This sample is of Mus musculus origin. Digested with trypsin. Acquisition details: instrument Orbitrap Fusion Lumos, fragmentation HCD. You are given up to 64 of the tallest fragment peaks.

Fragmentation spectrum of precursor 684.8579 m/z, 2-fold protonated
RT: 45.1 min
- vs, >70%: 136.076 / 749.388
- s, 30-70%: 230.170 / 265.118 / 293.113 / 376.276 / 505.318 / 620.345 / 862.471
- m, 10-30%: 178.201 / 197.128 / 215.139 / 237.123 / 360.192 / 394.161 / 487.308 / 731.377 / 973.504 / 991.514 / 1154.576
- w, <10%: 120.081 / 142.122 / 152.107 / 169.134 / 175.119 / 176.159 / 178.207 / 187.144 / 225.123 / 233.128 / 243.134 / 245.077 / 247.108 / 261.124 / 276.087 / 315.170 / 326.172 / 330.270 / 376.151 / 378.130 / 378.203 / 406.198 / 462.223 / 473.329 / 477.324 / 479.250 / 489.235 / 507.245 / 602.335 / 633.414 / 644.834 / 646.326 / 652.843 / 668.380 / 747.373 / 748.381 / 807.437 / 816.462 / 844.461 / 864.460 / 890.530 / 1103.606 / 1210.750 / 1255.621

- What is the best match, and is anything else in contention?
  LTYEIEDEK(+229.16), 0.99

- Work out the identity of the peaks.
  136.076 [immonium Y], 187.144 [a2], 197.128 [b2-H2O], 215.139 [b2], 225.123 [EI-H2O internal], 230.170 [intact tag], 237.123 [TY-CO internal], 243.134 [EI internal], 245.077 [ED internal], 247.108 [TY-H2O internal], 265.118 [TY internal], 293.113 [YE internal], 360.192 [b3-H2O], 376.151 [TYE-H2O internal], 376.276 [y1], 378.203 [b3], 394.161 [TYE internal], 406.198 [YEI internal], 479.250 [a4], 487.308 [y2-H2O], 489.235 [b4-H2O], 505.318 [y2], 507.245 [b4], 602.335 [y3-H2O], 620.345 [y3], 731.377 [y4-H2O], 749.388 [y4], 844.461 [y5-H2O], 862.471 [y5], 973.504 [y6-H2O], 991.514 [y6], 1154.576 [y7], 1255.621 [y8]